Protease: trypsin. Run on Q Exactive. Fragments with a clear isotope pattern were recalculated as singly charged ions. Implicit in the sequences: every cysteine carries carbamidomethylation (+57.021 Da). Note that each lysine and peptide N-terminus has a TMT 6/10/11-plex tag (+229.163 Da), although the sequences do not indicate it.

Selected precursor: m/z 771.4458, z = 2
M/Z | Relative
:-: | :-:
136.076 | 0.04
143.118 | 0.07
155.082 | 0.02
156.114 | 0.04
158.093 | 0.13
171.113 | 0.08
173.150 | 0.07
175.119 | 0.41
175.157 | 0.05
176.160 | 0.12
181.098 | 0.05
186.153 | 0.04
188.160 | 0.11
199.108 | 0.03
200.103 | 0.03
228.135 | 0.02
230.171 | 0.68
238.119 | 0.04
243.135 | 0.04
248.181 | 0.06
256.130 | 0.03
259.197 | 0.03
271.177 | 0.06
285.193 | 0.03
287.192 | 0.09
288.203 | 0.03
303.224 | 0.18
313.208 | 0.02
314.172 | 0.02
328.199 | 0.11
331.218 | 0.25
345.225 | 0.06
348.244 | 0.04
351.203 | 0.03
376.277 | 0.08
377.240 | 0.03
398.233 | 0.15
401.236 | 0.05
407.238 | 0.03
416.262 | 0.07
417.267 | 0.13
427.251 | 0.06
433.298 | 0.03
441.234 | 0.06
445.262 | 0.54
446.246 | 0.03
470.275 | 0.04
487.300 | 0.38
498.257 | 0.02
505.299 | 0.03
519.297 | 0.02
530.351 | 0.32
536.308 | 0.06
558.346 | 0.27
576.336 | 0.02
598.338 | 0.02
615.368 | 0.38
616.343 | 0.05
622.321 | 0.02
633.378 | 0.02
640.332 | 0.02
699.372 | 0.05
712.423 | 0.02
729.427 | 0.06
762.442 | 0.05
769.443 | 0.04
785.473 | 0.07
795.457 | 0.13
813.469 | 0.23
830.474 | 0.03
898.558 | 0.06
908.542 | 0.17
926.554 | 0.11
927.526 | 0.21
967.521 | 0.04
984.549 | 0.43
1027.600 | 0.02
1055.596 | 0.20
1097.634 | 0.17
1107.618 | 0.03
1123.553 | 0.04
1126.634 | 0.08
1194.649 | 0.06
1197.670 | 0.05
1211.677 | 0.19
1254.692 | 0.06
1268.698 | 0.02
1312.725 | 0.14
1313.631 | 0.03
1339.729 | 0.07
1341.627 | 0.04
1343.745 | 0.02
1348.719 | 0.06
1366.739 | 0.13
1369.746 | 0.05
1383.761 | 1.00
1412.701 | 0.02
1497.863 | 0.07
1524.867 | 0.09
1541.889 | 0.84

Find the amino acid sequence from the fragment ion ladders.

Precursor record: m/z 771.4458 | charge 2+ | neutral mass 1540.877 Da.

With water plus a proton (19.018) as the starting point, the y ladder from the C-terminus reads:
y1 175.119: +156.101 = R
y2 288.203: +113.084 = L/I
y3 345.225: +57.022 = G
y4 416.262: +71.037 = A
y5 487.300: +71.038 = A
y6 616.343: +129.043 = E
y7 729.427: +113.084 = L/I
y8 830.474: +101.047 = T
y9 927.526: +97.052 = P
y10 984.549: +57.023 = G
y11 1097.634: +113.085 = L/I
y12 1211.677: +114.043 = N
Last y ion to whole peptide (MH+): 330.21 = T with the terminal +229.16

Beginning at a proton (1.007), read the b ions from the N-terminus:
b1 331.218: +330.211 = T with the terminal +229.16
b2 445.262: +114.044 = N
b3 558.346: +113.084 = L/I
b4 615.368: +57.022 = G
b5 712.423: +97.055 = P
b6 813.469: +101.046 = T
b7 926.554: +113.085 = L/I
b8 1055.596: +129.042 = E
b9 1126.634: +71.038 = A
b10 1197.670: +71.036 = A
b11 1254.692: +57.022 = G
From the last b ion to the whole peptide (MH+ - H2O): 269.18 = tentatively L/I + R, order unknown

TNLGPTLEAAGLR matches; calculated mass 1540.878 Da. The ladders do not distinguish L from I.

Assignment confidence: 0.99
Explained peaks: 143.118 = int(LG-CO); 155.082 = int(GP); 158.093 = y1-NH3; 171.113 = int(LG); 175.119 = y1; 181.098 = int(PT-H2O); 199.108 = int(PT); 200.103 = int(AAG); 228.135 = int(NL); 230.171 = whole tag; 238.119 = int(GPT-H2O); 243.135 = int(LE); 256.130 = int(GPT); 271.177 = y2-NH3; 288.203 = y2; 303.224 = a1; 314.172 = int(LEA); 328.199 = y3-NH3; 331.218 = b1; 345.225 = y3; 416.262 = y4; 417.267 = a2; 427.251 = b2-H2O; 441.234 = int(PTLE); 445.262 = b2; 470.275 = y5-NH3; 487.300 = y5; 530.351 = a3; 558.346 = b3; 598.338 = b4-NH3; 615.368 = b4; 616.343 = y6; 712.423 = b5; 729.427 = y7; 762.442 = precursor-H2O^2; 785.473 = a6; 795.457 = b6-H2O; 813.469 = b6; 830.474 = y8; 898.558 = a7; 908.542 = b7-H2O; 926.554 = b7; 927.526 = y9; 967.521 = y10-NH3; 984.549 = y10; 1027.600 = a8; 1055.596 = b8; 1097.634 = y11; 1126.634 = b9; 1194.649 = y12-NH3; 1197.670 = b10; 1211.677 = y12; 1254.692 = b11; 1541.889 = precursor